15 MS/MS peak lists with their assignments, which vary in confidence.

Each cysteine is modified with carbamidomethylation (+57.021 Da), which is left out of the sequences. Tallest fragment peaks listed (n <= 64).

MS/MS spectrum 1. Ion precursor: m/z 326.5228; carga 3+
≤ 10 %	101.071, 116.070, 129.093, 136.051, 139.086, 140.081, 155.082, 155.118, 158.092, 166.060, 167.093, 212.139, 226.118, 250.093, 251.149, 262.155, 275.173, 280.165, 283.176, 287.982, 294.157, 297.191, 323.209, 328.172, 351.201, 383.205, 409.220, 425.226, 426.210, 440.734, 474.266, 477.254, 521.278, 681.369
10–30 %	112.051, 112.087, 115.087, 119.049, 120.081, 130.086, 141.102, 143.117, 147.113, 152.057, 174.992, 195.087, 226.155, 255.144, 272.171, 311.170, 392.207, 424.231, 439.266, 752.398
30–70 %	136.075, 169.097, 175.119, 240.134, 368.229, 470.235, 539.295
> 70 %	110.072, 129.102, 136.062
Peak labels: none made
Likeliest peptide: unidentified

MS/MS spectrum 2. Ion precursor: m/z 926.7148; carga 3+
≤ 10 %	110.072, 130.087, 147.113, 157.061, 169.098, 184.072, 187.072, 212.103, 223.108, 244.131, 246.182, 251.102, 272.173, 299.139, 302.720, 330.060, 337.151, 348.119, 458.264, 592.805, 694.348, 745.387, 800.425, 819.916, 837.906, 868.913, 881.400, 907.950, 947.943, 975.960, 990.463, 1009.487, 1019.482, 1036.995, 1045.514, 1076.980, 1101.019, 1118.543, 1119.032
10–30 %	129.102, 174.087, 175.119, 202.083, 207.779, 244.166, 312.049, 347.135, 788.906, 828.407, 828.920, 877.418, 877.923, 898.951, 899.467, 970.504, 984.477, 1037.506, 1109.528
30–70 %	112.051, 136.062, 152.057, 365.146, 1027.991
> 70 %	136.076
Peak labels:
136.08: imm. Y
174.09: a2
175.12: y1
184.07: b2-H2O
202.08: b2
337.15: a3
347.14: b3-H2O
348.12: b3-NH3
365.15: b3
899.47: y8
907.95: y18-H3PO4^2
947.94: y18-H2O^2
970.50: y9
1076.98: y21-H3PO4^2
Likeliest peptide: NSYYS[Phospho]GNGYSGSRPGT[Phospho]APNQQSGLR
Certainty: 0.20
Next best: NSYYS[Phospho]GNGYS[Phospho]GSRPGTAPNQQSGLR (0.10); NSYYS[Phospho]GNGYSGS[Phospho]RPGTAPNQQSGLR (0.10); NSYYSGNGY[Phospho]SGSRPGT[Phospho]APNQQSGLR (0.10); something else (0.50)
The doubt is over which residue is modified.

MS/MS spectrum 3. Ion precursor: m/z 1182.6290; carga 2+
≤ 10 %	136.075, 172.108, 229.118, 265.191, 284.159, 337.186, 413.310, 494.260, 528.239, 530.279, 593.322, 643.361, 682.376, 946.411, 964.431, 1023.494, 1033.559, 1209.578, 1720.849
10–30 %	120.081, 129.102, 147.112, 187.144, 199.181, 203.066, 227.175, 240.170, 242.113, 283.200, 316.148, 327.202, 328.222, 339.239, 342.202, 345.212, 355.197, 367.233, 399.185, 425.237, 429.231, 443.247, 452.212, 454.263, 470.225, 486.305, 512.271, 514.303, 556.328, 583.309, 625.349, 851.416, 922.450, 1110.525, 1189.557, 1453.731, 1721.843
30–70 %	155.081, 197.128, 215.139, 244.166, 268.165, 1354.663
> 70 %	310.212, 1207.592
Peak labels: none made
Likeliest peptide: unidentified

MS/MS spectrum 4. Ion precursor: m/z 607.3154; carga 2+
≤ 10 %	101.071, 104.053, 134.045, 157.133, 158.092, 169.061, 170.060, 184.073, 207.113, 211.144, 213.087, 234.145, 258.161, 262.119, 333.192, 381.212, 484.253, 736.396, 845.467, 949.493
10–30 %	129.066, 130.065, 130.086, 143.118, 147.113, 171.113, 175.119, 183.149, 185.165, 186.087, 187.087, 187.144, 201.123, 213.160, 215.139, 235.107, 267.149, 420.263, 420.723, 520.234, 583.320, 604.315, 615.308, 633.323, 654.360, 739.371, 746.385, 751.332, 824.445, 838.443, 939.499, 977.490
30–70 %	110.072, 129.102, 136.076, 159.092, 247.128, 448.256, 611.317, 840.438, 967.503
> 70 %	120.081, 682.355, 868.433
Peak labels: none made
Likeliest peptide: unidentified

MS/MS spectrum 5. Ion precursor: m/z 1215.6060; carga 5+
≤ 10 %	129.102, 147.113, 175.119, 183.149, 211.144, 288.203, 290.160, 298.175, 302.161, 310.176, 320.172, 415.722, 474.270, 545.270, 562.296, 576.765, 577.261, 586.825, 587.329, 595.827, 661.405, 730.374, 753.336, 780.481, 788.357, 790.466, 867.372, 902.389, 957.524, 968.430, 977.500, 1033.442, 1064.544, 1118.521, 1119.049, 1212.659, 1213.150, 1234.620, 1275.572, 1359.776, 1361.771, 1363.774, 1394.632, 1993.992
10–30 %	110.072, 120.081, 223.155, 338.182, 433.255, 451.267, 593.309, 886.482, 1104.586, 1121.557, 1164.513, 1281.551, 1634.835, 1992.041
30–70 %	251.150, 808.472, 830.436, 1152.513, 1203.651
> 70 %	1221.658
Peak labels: none made
Likeliest peptide: no peptide assigned

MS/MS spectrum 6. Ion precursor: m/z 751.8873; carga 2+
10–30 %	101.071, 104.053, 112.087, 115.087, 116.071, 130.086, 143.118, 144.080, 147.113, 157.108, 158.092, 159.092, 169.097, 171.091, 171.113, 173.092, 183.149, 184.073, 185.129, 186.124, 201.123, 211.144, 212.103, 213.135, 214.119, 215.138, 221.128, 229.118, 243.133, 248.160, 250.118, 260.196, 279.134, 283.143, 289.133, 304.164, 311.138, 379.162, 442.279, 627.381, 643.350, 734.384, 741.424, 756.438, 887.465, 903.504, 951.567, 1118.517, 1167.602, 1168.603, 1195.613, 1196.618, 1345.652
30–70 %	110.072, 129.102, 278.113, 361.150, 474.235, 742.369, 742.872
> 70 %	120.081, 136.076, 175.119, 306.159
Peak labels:
112.09: imm. R-NH3
157.11: y1-H2O
158.09: y1-NH3
173.09: b2
175.12: y1
304.16: y2
742.87: precursor-H2O^2
1118.52: y10
Likeliest peptide: TAVLGLIDTEADER
Certainty: 0.25
Next best: something else (0.75)

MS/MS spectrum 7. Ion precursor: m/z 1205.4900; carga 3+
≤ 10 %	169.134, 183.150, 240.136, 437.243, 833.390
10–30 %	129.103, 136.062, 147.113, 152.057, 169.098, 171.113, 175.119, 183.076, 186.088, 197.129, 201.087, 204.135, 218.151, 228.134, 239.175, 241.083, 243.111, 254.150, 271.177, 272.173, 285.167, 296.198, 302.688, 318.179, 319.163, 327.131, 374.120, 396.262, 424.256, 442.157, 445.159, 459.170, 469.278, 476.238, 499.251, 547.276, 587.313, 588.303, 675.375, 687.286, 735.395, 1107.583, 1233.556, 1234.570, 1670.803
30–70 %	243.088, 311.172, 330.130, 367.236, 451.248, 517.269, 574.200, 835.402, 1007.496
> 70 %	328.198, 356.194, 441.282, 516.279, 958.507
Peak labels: none made
Likeliest peptide: no peptide assigned

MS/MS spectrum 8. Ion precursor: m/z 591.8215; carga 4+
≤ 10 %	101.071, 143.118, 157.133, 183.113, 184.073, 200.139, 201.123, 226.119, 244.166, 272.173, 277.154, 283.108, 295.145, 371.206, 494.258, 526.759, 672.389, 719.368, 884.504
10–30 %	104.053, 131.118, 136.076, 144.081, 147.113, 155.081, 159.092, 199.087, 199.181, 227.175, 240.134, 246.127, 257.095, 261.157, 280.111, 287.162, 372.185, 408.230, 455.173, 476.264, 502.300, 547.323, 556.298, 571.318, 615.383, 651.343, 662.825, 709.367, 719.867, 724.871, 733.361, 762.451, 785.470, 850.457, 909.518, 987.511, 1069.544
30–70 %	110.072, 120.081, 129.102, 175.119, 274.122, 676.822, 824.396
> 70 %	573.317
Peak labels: none made
Likeliest peptide: not identified

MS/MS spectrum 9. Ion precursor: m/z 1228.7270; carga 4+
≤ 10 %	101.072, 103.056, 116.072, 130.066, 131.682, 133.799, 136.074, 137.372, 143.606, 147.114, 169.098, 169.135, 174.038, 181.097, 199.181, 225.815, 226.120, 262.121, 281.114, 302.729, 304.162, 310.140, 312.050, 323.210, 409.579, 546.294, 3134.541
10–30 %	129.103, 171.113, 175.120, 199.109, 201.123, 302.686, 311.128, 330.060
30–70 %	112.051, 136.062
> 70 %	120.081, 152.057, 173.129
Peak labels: none made
Likeliest peptide: none found

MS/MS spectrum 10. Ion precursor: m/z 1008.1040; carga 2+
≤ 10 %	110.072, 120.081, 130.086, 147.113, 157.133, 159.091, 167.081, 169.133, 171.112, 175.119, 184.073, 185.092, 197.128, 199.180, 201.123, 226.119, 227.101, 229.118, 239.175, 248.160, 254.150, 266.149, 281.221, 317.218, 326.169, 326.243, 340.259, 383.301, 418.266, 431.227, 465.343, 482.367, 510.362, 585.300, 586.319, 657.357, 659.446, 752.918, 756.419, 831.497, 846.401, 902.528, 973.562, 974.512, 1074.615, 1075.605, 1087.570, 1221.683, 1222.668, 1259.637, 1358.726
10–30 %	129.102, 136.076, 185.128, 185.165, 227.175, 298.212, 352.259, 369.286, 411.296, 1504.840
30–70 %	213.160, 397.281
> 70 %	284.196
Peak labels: none made
Likeliest peptide: no reliable match

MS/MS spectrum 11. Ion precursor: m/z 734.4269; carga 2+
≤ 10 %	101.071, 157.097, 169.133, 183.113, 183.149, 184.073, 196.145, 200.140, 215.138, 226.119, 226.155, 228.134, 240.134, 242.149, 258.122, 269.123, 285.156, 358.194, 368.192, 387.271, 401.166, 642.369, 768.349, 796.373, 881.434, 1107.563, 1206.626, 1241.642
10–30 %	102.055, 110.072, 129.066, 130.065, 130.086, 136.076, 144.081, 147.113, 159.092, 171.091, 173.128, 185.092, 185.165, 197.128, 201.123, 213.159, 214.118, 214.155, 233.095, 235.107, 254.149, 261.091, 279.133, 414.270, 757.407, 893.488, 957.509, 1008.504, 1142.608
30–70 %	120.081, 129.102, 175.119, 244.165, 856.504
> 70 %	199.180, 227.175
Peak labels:
102.06: imm. E
129.10: y1-H2O
130.09: y1-NH3
147.11: y1
199.18: a2
214.12: internal VGG
226.16: y2-H2O
227.18: b2
244.17: y2
285.16: internal VGGA
401.17: internal DVEG
414.27: y4
757.41: y7
1142.61: y12
Likeliest peptide: LLVGGATVDVEGIPK
Certainty: 0.98
Calculated monoisotopic mass: 1466.8344 Da | Explained intensity: 40% | Cleavages seen: 6 of 14 | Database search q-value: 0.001

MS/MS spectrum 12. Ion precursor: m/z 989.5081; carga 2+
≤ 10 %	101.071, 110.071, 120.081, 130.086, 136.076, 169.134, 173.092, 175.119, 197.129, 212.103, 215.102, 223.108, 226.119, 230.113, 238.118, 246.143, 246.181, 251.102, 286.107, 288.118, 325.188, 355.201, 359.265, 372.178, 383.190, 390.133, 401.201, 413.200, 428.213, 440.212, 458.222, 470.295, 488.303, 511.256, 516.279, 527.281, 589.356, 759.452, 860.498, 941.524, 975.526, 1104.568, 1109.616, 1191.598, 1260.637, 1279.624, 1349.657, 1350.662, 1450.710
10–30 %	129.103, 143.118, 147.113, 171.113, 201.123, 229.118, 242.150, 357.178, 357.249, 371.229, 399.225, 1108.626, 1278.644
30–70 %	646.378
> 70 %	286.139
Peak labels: none made
Likeliest peptide: no confident match

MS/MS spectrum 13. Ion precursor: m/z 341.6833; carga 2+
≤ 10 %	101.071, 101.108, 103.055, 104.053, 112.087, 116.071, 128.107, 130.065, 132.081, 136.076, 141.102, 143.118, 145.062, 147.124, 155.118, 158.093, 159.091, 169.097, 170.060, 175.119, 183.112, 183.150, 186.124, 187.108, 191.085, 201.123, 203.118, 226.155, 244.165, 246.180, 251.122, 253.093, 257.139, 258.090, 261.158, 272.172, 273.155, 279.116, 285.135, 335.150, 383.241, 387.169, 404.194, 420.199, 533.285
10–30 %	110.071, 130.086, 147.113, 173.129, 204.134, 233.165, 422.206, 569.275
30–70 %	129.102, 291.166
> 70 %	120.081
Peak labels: none made
Likeliest peptide: no confident match

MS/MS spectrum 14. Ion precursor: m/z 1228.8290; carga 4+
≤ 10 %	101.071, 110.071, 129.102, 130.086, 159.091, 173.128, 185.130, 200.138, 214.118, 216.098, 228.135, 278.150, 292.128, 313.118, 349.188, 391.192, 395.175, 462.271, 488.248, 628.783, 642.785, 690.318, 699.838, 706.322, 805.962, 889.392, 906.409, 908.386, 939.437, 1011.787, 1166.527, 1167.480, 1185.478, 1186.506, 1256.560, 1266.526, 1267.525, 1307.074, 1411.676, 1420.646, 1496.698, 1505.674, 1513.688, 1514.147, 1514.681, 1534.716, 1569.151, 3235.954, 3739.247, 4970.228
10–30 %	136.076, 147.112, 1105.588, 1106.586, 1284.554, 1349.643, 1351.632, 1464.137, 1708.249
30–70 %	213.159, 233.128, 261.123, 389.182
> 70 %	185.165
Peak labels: none made
Likeliest peptide: no confident match

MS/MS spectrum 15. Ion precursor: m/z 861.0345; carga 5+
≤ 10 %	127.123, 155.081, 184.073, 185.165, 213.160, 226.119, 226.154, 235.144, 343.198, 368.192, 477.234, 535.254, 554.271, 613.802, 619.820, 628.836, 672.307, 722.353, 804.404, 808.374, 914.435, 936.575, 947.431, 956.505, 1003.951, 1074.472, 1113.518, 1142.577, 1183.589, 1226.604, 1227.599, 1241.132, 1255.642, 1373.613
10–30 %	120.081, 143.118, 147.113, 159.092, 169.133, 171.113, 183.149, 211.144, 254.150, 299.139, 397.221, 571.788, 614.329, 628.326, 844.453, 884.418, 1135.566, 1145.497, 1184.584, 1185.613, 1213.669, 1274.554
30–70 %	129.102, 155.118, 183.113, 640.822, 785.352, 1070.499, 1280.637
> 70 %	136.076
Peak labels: none made
Likeliest peptide: not identified

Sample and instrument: Sample source (organism): Neurospora crassa. Digested with trypsin. Data were collected on Q Exactive.